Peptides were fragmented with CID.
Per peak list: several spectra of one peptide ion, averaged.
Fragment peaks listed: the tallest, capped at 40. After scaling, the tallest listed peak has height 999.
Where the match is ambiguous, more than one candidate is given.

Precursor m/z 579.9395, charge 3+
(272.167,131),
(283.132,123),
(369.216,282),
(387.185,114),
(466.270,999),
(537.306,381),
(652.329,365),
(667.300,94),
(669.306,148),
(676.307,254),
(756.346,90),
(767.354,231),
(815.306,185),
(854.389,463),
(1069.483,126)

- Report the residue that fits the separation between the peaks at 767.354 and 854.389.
  Measured gap 87.035 versus residue mass 87.032: a match to serine (S).

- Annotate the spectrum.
  - y2+, 272.167
- PGQ internal, 283.132
- y3+, 369.216
- b4+, 387.185
- y4+, 466.270
- y5+, 537.306
- y6+, 652.329
- y13-H2O++, 667.300
- b7+, 669.306
- y13++, 676.307
- b8+, 756.346
- y7+, 767.354
- y8+, 854.389
- y10+, 1069.483

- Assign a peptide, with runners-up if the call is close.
  AVESPGQSQSDDAPPPR
ID confidence: 0.99
Next best: none in contention

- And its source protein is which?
  Pyruvate, phosphate dikinase regulatory protein, chloroplastic (PDRP1, Q195N6), residues 42 to 58.